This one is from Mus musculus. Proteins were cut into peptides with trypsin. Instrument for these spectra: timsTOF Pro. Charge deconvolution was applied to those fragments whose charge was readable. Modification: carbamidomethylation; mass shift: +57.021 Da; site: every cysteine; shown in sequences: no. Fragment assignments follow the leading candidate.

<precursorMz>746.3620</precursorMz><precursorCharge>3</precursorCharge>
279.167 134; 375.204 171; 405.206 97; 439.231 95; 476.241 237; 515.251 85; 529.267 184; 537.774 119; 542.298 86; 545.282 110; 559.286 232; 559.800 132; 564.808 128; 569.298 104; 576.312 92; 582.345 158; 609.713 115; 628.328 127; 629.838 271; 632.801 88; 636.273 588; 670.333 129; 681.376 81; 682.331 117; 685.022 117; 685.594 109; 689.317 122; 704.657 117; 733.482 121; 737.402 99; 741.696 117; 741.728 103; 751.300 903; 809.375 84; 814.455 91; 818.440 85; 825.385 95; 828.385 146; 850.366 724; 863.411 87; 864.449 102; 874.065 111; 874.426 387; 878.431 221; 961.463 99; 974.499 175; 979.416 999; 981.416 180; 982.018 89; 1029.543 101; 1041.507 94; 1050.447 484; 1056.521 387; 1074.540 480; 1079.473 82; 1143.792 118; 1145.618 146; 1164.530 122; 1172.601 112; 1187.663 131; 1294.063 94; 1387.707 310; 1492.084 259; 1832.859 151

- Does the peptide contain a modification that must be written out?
  No, none.

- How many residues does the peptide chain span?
  Residues: 20.

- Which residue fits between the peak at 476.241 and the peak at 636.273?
  It works out to 160.032, which fits cysteine (C) with carbamidomethylation (residue mass 160.031).

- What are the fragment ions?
  y4 476.24
y5 +C 636.27
y6 +D 751.30
y7 +V 850.37
y8 +E 979.42
y9 +A 1050.45
y11++ +TI 632.80
y12++ +V 682.33
y17 1832.86
b3 +KEF 405.21
b5 +PG 559.29
b8 +LSD 874.43
b10 +VT 1074.54
b10++ 537.77
b12++ +IA 629.84
b13 +E 1387.71
b10-H2O 1056.52
b10-NH3++ 529.27

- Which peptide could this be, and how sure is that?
  #1 KEFPGLSDVTIAEVDCTAER (secure, 99%)

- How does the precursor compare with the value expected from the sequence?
  That is an error of -1.8 ppm, since the calculated m/z is 746.3633.

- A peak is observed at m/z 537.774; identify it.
  It is b10++ at m/z 537.774: the first 10 residues (KEFPGLSDVT), charge 2+.

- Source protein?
  Thioredoxin domain-containing protein 5 (Txndc5, Q91W90), residues 351 to 370.